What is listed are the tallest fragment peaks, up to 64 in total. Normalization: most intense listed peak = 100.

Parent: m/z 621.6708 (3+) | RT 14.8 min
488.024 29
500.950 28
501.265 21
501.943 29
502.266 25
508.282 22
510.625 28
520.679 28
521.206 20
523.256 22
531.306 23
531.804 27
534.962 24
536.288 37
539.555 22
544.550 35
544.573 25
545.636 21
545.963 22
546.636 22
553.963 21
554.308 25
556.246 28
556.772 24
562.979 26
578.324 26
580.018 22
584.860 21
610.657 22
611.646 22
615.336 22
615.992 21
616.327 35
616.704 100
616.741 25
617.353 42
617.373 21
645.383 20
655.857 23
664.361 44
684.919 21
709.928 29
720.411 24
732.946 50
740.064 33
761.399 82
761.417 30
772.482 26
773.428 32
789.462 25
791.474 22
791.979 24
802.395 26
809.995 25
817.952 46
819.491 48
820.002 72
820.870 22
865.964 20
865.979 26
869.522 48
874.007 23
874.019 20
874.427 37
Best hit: DLLGHPKTKAFVTHGGAN (confidence 99%)
Modifications: none
Elemental formula: C83H131N25O24
Bond coverage: 9 of 17
Order taken from the database: D1-L2, G4-H5, P6-K7, K9-A10, F11-V12, T13-H14, G15-A17
Peak assignments: y10²⁺ (501.265), b10²⁺ (531.306), b10²⁺+i (531.804), b5 (536.288), y6 (556.246), b6-H2O (615.336), p-NH3³⁺ (615.992), p-NH3³⁺+i (616.327), b12-H2O²⁺ (645.383), y13-NH3²⁺ (655.857), y13²⁺ (664.361), y15²⁺ (761.399), b7 (761.417), b14²⁺ (773.428), y8 (802.395), y16²⁺ (817.952), b17²⁺ (865.964)

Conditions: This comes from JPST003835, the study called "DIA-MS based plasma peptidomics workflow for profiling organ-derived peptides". The sample analysed here came from Mus musculus. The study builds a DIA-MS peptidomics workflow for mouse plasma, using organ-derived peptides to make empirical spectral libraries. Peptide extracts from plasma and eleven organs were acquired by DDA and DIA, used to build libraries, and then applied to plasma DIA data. Sample conditions: material: liver; extract: endogenous peptide extract. No protease was used to prepare these peptides. Measured on timsTOF HT.